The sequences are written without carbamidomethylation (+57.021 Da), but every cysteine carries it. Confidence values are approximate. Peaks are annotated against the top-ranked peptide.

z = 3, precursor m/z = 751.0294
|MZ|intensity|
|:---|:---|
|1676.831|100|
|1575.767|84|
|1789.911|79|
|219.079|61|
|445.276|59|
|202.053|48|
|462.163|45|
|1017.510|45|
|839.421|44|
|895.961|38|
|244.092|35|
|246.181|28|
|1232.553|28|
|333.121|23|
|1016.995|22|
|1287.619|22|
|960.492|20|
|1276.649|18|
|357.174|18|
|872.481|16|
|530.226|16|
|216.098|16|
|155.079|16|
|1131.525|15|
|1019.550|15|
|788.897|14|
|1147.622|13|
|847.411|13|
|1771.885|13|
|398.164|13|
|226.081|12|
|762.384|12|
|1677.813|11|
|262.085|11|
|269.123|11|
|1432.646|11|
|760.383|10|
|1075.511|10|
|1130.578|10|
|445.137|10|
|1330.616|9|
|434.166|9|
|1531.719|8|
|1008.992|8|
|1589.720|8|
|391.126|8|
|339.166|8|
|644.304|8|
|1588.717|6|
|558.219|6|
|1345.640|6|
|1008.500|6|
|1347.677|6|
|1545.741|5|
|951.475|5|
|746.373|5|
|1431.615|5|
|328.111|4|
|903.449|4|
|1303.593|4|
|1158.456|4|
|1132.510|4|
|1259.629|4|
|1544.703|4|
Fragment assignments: 246.181 = y2; 445.276 = y4; 872.481 = y8; 1019.550 = y9; 1147.622 = y10; 1276.649 = y11; 1347.677 = y12; 1575.767 = y15; 1676.831 = y16; 1789.911 = y17; 1016.995 = y19^2; 219.079 = b2; 333.121 = b3; 462.163 = b4; 1130.578 = y10-NH3; 1259.629 = y11-NH3; 1771.885 = y17-H2O; 951.475 = y18-NH3^2; 1008.500 = y19-NH3^2; 269.123 = b3-CH4SO; 398.164 = b4-CH4SO; 445.137 = b4-NH3; 558.219 = b5-NH3; 434.166 = a4; 216.098 = TGG internal; 226.081 = NE-H2O internal; 244.092 = NE internal; 262.085 = M[Oxidation]N internal; 339.166 = NEL-H2O internal; 357.174 = NEL internal; 391.126 = M[Oxidation]NE internal
Call: AM[Oxidation]NELTGGNAEQFGRVDAQVK
Conf.: 99%
Mods: oxidation on M2
Molecular formula: C93H151N29O34S
Calculated monoisotopic mass: 2250.0699 Da
Precursor mass error: -1.6 ppm
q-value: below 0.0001
Protein match: Epl1 protein (SMACR_08232, A0A8S8ZGS8)
Protein positions: 109-129
Species: Sordaria macrospora
Order not shown by the fragments: A1-M2, G7-N9, G14-D17, A18-Q19, V20-K21

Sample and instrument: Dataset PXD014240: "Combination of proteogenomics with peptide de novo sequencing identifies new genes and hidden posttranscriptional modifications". The sample comes from Sordaria macrospora. Experimental condition: strain: R19027 (wild type); genotype: wild type; genome: PRJNA391581; material: mycelium; time: 7 days; medium: BMM liquid medium; method: trypsin digestion, pH 8. Digestion enzyme: trypsin.